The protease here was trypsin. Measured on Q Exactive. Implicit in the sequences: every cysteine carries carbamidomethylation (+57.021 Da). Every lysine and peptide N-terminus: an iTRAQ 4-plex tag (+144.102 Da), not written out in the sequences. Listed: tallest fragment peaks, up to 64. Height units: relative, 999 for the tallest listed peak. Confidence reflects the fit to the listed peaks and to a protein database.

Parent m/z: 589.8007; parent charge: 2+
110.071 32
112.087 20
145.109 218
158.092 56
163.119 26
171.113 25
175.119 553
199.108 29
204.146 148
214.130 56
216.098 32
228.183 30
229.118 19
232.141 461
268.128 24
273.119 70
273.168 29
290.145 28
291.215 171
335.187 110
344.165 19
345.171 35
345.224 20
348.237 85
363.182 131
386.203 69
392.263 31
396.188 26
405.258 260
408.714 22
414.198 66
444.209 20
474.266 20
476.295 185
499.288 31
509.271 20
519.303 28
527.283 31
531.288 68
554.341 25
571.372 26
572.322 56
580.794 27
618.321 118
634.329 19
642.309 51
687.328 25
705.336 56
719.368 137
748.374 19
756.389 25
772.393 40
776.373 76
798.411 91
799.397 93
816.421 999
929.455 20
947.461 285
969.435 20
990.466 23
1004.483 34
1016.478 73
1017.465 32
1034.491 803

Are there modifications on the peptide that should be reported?
No reportable modification.

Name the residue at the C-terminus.
That is arginine (R).

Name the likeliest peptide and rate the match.
SMPTSGALDR, probability 99%

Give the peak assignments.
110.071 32 ?
112.087 20 immonium R-17
145.109 218 cleaved tag
158.092 56 y1-17
163.119 26 ?
171.113 25 int(PT-28)
175.119 553 y1
199.108 29 int(PT)
204.146 148 a1
214.130 56 ?
216.098 32 int(SGA)
228.183 30 ?
229.118 19 int(LD)
232.141 461 b1
268.128 24 ?
273.119 70 y2-17
273.168 29 ?
290.145 28 y2
291.215 171 ?
335.187 110 a2
344.165 19 ?
345.171 35 b2-18
345.224 20 ?
348.237 85 ?
363.182 131 b2
386.203 69 y3-17
392.263 31 ?
396.188 26 ?
405.258 260 ?
408.714 22 y8(2+)
414.198 66 int(PTSGA)
444.209 20 ?
474.266 20 y4
476.295 185 ?
499.288 31 ?
509.271 20 ?
519.303 28 ?
527.283 31 int(PTSGAL)
531.288 68 y5
554.341 25 ?
571.372 26 ?
572.322 56 ?
580.794 27 prec-18(2+)
618.321 118 y6
634.329 19 ?
642.309 51 ?
687.328 25 b6-18
705.336 56 b6
719.368 137 y7
748.374 19 a7
756.389 25 ?
772.393 40 ?
776.373 76 b7
798.411 91 y8-18
799.397 93 y8-17
816.421 999 y8
929.455 20 y9-18
947.461 285 y9
969.435 20 ?
990.466 23 ?
1004.483 34 b9
1016.478 73 ?
1017.465 32 ?
1034.491 803 ?

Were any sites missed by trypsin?
The peptide contains none.